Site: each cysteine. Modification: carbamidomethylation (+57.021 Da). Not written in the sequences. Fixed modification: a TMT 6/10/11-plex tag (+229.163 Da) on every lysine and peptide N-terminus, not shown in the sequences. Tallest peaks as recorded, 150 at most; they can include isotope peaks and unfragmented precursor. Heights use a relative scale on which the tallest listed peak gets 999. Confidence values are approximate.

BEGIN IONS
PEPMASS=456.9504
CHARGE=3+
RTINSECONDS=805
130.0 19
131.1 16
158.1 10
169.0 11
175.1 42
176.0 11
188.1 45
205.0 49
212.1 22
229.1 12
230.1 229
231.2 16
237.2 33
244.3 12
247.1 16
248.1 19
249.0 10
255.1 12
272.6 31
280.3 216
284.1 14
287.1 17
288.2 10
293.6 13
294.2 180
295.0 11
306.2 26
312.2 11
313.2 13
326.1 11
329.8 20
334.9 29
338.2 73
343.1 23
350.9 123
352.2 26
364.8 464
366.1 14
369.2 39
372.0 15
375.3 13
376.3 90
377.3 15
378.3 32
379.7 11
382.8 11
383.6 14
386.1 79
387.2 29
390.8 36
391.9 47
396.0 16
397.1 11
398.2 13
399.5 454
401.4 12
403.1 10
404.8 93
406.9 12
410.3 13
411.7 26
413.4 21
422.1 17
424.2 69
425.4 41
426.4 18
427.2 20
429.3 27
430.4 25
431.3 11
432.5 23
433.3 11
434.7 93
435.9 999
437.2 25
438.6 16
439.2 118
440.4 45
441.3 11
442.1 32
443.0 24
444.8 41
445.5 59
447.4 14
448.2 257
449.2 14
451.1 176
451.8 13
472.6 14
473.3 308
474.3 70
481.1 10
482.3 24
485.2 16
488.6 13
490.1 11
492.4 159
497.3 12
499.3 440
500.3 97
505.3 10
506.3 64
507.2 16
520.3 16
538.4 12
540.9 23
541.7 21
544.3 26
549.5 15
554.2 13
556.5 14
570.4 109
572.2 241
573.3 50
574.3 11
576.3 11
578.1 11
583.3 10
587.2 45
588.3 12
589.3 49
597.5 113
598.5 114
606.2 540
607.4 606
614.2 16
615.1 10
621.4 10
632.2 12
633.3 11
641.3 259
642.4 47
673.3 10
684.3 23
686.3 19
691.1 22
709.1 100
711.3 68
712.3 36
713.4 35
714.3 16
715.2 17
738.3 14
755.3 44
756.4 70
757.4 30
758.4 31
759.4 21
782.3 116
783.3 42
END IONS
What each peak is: y1 = 175.1; y4 = 499.3; y7 = 782.3; b1^2 = 294.2; b2 = 684.3; b4^2 = 435.9; b5^2 = 492.4; precursor-H2O^3 = 451.1; y4 isotope = 500.3; y7 isotope = 783.3
Shortlist:
1. KPADIPNR - secure
Modifications: only the fixed ones
Elemental formula: C55[13C]8H107N15[15N]2O16
Precursor mass error: +0.2 ppm
Cleavages seen: 5 of 7
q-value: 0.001
Source protein: E3 ubiquitin-protein ligase NEDD4-like (NEDD4L, Q96PU5)
Position in protein: 610-617
Organism: Homo sapiens
Order not shown by the fragments: A3-D4, P6-N7

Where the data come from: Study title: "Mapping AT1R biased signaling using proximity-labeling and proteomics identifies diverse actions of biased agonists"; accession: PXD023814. The origin of the sample is Homo sapiens. enzyme=trypsin. Spectra were acquired by CID fragmentation. Expect fragment mass errors of up to 0.5 m/z.